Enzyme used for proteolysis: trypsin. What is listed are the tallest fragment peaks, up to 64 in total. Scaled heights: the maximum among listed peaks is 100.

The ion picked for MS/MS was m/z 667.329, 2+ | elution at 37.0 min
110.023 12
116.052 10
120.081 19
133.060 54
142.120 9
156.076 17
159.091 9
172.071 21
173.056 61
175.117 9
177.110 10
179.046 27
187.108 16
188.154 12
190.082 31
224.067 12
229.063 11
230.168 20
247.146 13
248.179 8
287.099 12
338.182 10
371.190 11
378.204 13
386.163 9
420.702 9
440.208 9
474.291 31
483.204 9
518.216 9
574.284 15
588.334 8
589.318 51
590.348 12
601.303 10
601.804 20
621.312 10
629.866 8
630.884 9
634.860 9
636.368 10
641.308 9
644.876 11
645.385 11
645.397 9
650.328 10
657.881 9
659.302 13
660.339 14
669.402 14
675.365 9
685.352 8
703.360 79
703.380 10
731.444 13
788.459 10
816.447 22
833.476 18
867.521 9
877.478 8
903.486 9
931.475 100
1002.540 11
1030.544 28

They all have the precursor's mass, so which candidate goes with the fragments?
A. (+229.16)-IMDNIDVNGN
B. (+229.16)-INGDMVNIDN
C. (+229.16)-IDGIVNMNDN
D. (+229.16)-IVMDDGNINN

(+229.16)-IMDNIDVNGN, candidate A. How many b and y ions does each candidate match? 9 for A, 2 for B, 1 for C and 1 for D.

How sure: almost certain
What each peak is:
mz,ion
133.060,y1
172.071,y2-H2O
173.056,y2-NH3
190.082,y2
230.168,tag ion
287.099,y3-NH3
386.163,y4-NH3
474.291,b2
518.216,y5
589.318,b3
675.365,a4
685.352,b4-H2O
703.360,b4
816.447,b5
931.475,b6
1002.540,a7
1030.544,b7